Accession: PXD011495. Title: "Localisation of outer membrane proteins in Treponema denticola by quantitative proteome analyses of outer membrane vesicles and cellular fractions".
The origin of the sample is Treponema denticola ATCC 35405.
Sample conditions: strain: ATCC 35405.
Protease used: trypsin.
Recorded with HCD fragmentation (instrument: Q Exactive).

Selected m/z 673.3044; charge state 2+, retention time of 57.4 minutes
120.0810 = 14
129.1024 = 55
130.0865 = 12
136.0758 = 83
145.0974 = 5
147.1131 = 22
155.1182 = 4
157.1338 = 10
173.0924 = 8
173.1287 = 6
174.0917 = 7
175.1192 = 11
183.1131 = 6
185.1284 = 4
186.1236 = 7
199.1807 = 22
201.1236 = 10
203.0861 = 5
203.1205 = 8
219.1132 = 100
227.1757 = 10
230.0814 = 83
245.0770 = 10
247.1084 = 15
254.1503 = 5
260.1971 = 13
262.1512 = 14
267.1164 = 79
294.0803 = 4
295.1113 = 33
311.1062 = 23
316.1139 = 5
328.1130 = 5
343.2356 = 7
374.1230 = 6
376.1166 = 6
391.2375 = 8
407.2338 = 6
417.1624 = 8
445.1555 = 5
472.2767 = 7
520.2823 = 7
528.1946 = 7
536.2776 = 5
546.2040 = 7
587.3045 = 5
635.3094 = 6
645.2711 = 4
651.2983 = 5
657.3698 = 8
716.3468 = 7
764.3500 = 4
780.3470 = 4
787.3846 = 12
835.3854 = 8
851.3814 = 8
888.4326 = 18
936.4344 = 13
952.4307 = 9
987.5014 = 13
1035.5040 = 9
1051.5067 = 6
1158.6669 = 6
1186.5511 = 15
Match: YM(+15.99)VTAEDEMLK
Confidence: 98%
Elemental formula: C57H92N12O21S2
Monoisotopic mass: 1344.5941 Da
Share of listed intensity explained: 32%
Bonds covered: 9 of 10
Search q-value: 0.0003
Protein: Cytoplasmic filament protein A (cfpA, Q73PF7)
Species: Treponema denticola
Observed mass: 1344.594 Da
Residues the ladder does not order: Y1-M2
Matched peaks:
120.0810 = 14 ?
129.1024 = 55 y1-H2O
130.0865 = 12 y1-NH3
136.0758 = 83 immonium Y
145.0974 = 5 ?
147.1131 = 22 y1
155.1182 = 4 ?
157.1338 = 10 ?
173.0924 = 8 ?
173.1287 = 6 ?
174.0917 = 7 ?
175.1192 = 11 ?
183.1131 = 6 ?
185.1284 = 4 ?
186.1236 = 7 ?
199.1807 = 22 ?
201.1236 = 10 ?
203.0861 = 5 ?
203.1205 = 8 ?
219.1132 = 100 ?
227.1757 = 10 ?
230.0814 = 83 ?
245.0770 = 10 ?
247.1084 = 15 b2-CH4SO
254.1503 = 5 ?
260.1971 = 13 y2
262.1512 = 14 ?
267.1164 = 79 ?
294.0803 = 4 ?
295.1113 = 33 ?
311.1062 = 23 b2
316.1139 = 5 internal-AED
328.1130 = 5 ?
343.2356 = 7 ?
374.1230 = 6 ?
376.1166 = 6 internal-DEM
391.2375 = 8 y3
407.2338 = 6 ?
417.1624 = 8 internal-TAED
445.1555 = 5 internal-AEDE
472.2767 = 7 ?
520.2823 = 7 y4
528.1946 = 7 ?
536.2776 = 5 ?
546.2040 = 7 ?
587.3045 = 5 ?
635.3094 = 6 y5
645.2711 = 4 ?
651.2983 = 5 ?
657.3698 = 8 ?
716.3468 = 7 ?
764.3500 = 4 y6
780.3470 = 4 ?
787.3846 = 12 ?
835.3854 = 8 y7
851.3814 = 8 ?
888.4326 = 18 ?
936.4344 = 13 y8
952.4307 = 9 ?
987.5014 = 13 ?
1035.5040 = 9 y9
1051.5067 = 6 ?
1158.6669 = 6 ?
1186.5511 = 15 ?